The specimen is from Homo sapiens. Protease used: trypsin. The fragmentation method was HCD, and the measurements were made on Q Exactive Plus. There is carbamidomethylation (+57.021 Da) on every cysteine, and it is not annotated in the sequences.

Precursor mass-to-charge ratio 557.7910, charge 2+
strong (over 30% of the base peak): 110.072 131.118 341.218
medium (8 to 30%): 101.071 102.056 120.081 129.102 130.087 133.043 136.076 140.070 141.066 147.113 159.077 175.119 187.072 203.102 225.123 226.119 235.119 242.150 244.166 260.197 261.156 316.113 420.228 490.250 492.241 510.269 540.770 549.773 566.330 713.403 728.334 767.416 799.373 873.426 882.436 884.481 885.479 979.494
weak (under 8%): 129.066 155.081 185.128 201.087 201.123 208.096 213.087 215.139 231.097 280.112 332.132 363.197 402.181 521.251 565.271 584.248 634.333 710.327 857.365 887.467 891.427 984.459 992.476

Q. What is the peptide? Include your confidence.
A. LQCFPQPPK
Estimated confidence: 0.99

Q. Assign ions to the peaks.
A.
- y1, 147.113
- y2, 244.166
- y3, 341.218
- y5, 566.330
- y6, 713.403
- y7, 873.426
- b2, 242.150
- b3, 402.181
- y1-H2O, 129.102
- y1-NH3, 130.087
- y8-NH3, 984.459
- b2-NH3, 225.123
- immonium Q, 101.071
- immonium F, 120.081
- immonium C(cam), 133.043

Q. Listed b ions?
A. b2 and b3.